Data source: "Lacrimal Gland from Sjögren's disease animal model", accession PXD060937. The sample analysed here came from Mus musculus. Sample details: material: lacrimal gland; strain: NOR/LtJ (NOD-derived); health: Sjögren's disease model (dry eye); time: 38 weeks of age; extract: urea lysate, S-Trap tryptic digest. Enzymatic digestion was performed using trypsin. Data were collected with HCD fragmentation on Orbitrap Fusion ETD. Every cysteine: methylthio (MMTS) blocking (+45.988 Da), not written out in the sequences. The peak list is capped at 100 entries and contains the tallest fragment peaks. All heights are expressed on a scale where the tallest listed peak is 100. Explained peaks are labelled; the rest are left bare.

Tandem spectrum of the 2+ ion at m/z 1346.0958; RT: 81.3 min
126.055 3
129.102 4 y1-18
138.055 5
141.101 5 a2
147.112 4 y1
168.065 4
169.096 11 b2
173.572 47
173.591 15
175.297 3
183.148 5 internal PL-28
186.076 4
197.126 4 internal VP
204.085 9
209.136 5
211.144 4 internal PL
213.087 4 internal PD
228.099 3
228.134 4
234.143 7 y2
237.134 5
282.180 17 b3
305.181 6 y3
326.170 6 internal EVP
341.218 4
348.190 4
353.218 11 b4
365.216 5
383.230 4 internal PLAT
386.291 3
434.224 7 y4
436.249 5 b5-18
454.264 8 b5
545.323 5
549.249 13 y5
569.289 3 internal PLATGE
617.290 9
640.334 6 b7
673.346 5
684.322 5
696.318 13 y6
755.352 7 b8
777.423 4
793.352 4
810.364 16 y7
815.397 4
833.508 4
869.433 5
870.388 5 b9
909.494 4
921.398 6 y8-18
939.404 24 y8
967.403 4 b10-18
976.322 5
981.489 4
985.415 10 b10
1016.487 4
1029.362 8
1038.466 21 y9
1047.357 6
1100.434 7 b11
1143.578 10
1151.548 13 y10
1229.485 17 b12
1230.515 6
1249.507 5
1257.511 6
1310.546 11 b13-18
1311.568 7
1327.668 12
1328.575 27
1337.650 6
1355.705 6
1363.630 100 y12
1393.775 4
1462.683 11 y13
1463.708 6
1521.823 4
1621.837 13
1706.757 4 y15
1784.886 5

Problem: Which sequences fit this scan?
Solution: APLATGEDDDDEVPDLVENFDEASK, probability 99%